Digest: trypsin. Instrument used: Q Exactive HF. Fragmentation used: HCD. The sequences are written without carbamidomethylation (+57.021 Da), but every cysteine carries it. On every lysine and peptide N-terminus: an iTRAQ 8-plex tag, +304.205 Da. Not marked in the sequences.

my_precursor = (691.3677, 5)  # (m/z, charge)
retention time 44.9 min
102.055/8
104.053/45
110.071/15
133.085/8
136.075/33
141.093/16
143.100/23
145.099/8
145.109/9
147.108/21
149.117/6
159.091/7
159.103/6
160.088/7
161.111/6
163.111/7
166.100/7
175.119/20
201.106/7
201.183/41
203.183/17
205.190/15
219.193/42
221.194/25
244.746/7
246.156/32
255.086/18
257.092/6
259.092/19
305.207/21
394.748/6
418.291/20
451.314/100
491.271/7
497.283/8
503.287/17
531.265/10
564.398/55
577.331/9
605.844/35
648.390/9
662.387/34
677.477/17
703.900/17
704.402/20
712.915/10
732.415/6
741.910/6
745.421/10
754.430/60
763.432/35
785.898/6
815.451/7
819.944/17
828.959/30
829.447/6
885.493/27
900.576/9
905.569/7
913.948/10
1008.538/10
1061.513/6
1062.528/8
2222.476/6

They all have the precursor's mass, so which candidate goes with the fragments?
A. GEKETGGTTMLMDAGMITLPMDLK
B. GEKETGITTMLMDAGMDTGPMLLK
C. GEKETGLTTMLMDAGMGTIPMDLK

The answer is B. Matching the b and y ions to the spectrum gives 5 for A, 13 for B and 11 for C.

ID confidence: high, 99%
Labelled peaks: 451.314 y1, 754.430 b9-18^2+, 564.398 y2, 104.053 immonium M, 763.432 b9^2+, 605.844 b6^2+, 662.387 b7^2+, 828.959 b10^2+, 885.493 b11^2+, 704.402 b8-17^2+, 677.477 y3, 703.900 b8-18^2+, 819.944 b10-18^2+, 712.915 b8^2+, 1008.538 b13^2+, 577.331 b5^2+, 102.055 immonium E, 491.271 b2, 905.569 y5